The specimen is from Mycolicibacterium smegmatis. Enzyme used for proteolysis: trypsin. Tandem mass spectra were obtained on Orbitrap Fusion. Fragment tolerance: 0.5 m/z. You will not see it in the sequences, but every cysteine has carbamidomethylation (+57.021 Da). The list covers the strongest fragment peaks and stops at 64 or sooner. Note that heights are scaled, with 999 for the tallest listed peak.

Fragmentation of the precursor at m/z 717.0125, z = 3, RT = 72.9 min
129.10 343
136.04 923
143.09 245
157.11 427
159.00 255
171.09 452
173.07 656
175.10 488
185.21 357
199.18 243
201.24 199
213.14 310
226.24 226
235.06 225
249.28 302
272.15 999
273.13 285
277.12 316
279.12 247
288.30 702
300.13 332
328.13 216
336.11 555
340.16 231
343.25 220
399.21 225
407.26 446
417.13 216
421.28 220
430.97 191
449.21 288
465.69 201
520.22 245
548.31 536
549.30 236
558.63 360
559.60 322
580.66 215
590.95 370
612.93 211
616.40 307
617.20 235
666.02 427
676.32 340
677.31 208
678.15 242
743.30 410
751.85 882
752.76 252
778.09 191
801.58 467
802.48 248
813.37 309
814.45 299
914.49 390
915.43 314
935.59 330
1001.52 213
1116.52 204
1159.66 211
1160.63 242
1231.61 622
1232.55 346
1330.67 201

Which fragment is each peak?
y_1 175.10, y_2 288.30, y_5 676.32, y_6 813.37, y_7 914.49, y_8 1001.52, y_9 1116.52, y_9++ 558.63, y_10 1231.61, y_10++ 616.40, y_11 1330.67, y_11++ 666.02, y_13++ 751.85, b_2 157.11, b_3 272.15, y_3-H2O 399.21, a_2 129.10, y_6++ or a_4 407.26, y_3 or b_4-H2O 417.13, y_4 or b_5 548.31, y_14++ or b_15++ 801.58, imm(Y) 136.04, y_10 isotope 1232.55

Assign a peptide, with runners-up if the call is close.
VGDYLVATVDDSTHQMEIR
Confidence: 0.99

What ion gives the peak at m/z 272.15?
Peak at m/z 272.15, assigned b_3: the first 3 residues (VGD), charge 1+.